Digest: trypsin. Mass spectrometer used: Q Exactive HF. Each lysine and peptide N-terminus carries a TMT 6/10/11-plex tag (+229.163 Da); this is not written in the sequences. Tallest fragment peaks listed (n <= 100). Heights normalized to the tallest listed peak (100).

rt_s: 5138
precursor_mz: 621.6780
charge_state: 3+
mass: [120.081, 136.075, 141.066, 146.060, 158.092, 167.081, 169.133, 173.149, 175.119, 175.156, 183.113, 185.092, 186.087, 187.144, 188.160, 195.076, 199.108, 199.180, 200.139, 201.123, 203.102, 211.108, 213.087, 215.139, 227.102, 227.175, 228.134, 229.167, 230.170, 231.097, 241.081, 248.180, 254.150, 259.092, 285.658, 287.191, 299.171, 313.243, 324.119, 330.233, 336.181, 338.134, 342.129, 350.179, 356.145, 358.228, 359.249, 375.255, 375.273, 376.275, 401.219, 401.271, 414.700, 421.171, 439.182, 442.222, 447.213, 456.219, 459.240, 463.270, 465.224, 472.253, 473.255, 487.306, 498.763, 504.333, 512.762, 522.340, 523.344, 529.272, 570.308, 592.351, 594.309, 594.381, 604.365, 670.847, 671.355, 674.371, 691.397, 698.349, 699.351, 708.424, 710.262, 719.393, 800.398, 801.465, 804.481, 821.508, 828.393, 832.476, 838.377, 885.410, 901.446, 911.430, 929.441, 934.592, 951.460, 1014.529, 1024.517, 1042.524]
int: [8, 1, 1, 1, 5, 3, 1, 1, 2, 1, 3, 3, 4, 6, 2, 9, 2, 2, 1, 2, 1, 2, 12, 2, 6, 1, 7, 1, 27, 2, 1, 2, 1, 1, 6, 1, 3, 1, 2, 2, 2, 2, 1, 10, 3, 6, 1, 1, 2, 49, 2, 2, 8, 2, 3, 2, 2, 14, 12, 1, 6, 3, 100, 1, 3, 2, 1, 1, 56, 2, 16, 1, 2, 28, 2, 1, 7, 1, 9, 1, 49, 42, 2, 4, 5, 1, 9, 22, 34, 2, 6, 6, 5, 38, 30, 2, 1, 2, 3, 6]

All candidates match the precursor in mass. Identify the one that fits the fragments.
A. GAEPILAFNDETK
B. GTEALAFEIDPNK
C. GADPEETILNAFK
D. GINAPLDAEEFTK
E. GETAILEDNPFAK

C
Compare the matched b and y ions: 3 for A, 2 for B, 14 for C, 2 for D and 3 for E.

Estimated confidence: 99%
Annotation:
F immonium: 120.081
int NA-CO: 158.092
int DP-CO: 185.092
int NA: 186.087
int TI-CO: 187.144
int PE-CO: 199.108
int IL-CO: 199.180
int LN-CO: 200.139
int ET-CO: 203.102
int DP: 213.087
int TI: 215.139
int PE: 227.102
int IL: 227.175
int LN: 228.134
whole tag: 230.170
int ET: 231.097
int EE-H2O: 241.081
int EE: 259.092
b1: 287.191
int LNA: 299.171
int DPE-H2O: 324.119
a2: 330.233
int PEE-H2O: 338.134
int DPE: 342.129
int PEE: 356.145
b2: 358.228
y1-NH3: 359.249
y1: 376.275
b3: 473.255
y2: 523.344
b4: 570.308
y3: 594.381
a5: 671.355
y4-NH3: 691.397
b5: 699.351
y4: 708.424
a6: 800.398
y5-NH3: 804.481
y5: 821.508
b6: 828.393
a7: 901.446
b7-H2O: 911.430
b7: 929.441
y6: 934.592
a8: 1014.529
b8-H2O: 1024.517
b8: 1042.524